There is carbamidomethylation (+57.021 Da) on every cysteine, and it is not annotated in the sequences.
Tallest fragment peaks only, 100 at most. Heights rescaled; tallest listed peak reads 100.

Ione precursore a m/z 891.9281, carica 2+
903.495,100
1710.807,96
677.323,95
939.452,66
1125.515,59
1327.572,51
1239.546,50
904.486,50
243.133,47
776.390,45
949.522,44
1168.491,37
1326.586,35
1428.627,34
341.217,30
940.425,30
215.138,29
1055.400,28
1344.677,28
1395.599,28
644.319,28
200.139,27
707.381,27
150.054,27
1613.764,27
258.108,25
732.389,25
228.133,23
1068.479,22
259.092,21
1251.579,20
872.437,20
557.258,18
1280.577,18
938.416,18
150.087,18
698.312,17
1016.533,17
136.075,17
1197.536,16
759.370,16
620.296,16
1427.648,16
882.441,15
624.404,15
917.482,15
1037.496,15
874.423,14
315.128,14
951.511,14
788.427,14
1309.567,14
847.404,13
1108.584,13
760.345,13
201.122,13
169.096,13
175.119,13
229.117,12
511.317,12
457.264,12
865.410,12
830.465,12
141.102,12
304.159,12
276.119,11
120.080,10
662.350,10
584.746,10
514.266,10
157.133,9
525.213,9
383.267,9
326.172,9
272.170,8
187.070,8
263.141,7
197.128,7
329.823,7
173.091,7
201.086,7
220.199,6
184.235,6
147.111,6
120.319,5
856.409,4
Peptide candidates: {"LELTSNGEYVGSTQER": "firm"}
Formula: C74H119N21O30
Mass error: -0.9 ppm
Matched intensity: 29%
Neutral mass: 1781.842 Da
Termini: one end was not made by the enzyme
Peak assignments: y1 175.119 | y2 304.159 | y5 620.296 | y6 677.323 | y7 776.390 | y8 939.452 | y9 1068.479 | y10 1125.515 | y11 1239.546 | y12 1326.586 | y13 1427.648 | b2 243.133 | b4 457.264 | y7-NH3 759.370 | y12-NH3 1309.567 | a2 215.138 | immonium Y 136.075

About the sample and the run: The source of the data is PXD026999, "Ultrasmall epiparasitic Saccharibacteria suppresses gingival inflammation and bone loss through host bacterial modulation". Organism of origin: Schaalia odontolytica. The sample: material: cell wall; medium: brain heart infusion (BHI) broth; time: 24 h growth; extract: mutanolysin-released cell wall proteins. Proteins were subjected to digestion with trypsin. Instrument for these spectra: Orbitrap Fusion.